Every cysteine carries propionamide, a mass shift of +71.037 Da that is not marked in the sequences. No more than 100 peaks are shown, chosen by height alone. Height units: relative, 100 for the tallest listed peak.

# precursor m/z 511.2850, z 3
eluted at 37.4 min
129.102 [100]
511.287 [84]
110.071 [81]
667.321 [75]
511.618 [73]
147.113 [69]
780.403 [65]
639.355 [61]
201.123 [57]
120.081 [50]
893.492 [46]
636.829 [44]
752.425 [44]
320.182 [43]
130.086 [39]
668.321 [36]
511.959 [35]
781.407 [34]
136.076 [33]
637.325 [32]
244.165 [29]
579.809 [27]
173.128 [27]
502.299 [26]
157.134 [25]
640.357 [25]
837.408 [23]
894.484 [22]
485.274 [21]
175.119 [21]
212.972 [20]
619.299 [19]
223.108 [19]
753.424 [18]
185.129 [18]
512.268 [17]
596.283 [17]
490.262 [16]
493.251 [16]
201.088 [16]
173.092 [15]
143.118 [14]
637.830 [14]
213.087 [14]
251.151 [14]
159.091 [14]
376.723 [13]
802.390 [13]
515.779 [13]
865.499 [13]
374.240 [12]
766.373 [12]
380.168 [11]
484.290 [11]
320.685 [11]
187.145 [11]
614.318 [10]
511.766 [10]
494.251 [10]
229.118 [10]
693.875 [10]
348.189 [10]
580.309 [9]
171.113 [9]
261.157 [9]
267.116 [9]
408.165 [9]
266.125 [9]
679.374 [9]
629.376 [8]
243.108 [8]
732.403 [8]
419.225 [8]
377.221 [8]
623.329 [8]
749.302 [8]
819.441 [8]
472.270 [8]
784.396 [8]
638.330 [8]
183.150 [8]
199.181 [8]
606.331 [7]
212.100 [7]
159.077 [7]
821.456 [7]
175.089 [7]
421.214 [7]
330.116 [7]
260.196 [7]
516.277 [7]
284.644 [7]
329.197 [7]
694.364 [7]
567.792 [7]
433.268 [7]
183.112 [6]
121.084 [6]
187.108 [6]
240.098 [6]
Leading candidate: YREFAILHQNLK (confidence 0.99)
Mods: none; Formula: C71H110N20O18; Backbone bonds with an ion: 8 of 11; Protein: Sorting nexin-27 (SNX27, A5PKA5); Taxon: Bos taurus; Neutral mass: 1530.833 Da; Residues whose order the peaks leave open: Y1-F4
Matched peaks: y1 +K at 147.11; y2 +L at 260.20; y3 +N at 374.24; y4 +Q at 502.30; y5 +H at 639.36; y5(2+) at 320.18; y6(2+) +L at 376.72; y7(2+) +I at 433.27; b4 at 596.28; b5 +A at 667.32; b6 +I at 780.40; b7 +L at 893.49; b8(2+) +H at 515.78; b9(2+) +Q at 579.81; b10(2+) +N at 636.83; y1-H2O at 129.10; y1-NH3 at 130.09; y4-H2O at 484.29; y4-NH3 at 485.27; a3 at 421.21; a7 at 865.50; p(3+) at 511.29; internal-AI-CO at 157.13; internal-AI at 185.13; internal-QN at 243.11; internal-LH at 251.15; internal-HQ at 266.13; internal-HQN at 380.17; internal-LHQN at 493.25; immonium H at 110.07; immonium F at 120.08; immonium Y at 136.08; immonium F iso1 at 121.08; y5(2+) iso1 at 320.69; y6(2+) iso1 at 377.22; internal-LHQN iso1 at 494.25; p(3+) iso1 at 511.62; b8(2+) iso1 at 516.28; b9(2+) iso1 at 580.31; b10(2+) iso1 at 637.33; b10(2+) iso2 at 637.83; b10(2+) iso3 at 638.33; y5 iso1 at 640.36; b5 iso1 at 668.32; b6 iso1 at 781.41

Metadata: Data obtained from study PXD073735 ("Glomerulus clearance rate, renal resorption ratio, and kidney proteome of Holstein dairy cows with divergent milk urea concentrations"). Sampled organism(s): Bos taurus. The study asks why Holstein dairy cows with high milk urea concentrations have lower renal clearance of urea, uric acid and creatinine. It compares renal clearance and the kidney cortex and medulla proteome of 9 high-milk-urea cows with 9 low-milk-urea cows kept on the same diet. The proteins were cleaved with trypsin. For these measurements the instrument was Q Exactive HF.